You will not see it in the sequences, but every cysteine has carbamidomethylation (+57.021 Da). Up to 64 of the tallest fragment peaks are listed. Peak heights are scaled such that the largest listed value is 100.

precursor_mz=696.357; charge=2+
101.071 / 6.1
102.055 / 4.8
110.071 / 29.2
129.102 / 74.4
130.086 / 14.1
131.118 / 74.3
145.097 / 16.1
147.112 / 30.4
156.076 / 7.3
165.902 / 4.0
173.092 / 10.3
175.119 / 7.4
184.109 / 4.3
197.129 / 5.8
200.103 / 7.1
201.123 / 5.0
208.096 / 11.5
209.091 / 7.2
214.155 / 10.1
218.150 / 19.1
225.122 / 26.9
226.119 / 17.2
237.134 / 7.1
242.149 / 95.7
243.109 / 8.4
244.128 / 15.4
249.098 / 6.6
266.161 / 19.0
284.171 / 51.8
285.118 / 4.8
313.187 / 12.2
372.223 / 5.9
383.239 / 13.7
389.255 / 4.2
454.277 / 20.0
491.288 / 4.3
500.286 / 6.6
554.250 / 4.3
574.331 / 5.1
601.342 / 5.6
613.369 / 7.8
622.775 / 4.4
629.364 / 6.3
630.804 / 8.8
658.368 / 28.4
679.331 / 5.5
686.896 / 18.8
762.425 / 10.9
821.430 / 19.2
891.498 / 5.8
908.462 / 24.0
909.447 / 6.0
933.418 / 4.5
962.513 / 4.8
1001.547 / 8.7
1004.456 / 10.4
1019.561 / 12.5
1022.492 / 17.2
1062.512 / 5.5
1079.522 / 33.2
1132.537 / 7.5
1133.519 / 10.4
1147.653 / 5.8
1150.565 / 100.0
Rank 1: LQAGNSYGFAVHK (0.99)
Modified residues: none
Theoretical neutral mass: 1390.6993 Da
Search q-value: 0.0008
Observed mass: 1390.699 Da
Order taken from the database: L1-Q2
Ions assigned: 147.11 (y1), 284.17 (y2), 383.24 (y3), 454.28 (y4), 601.34 (y5), 658.37 (y6), 821.43 (y7), 908.46 (y8), 1022.49 (y9), 1079.52 (y10), 1150.57 (y11), 242.15 (b2), 313.19 (b3), 129.10 (y1-H2O), 130.09 (y1-NH3), 266.16 (y2-H2O), 1062.51 (y10-NH3), 1132.54 (y11-H2O), 630.80 (y12-H2O++), 225.12 (b2-NH3), 554.25 (b6-NH3), 214.16 (a2), 200.10 (internal QA), 237.13 (internal VH), 243.11 (internal AGN), 101.07 (immonium Q), 110.07 (immonium H)

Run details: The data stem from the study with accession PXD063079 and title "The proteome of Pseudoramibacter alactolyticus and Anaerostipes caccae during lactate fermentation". Species listed for the study: Anaerostipes caccae and Pseudoramibacter alactolyticus. Cleavage enzyme: trypsin. Fragmentation was carried out by HCD, with Q Exactive as the instrument.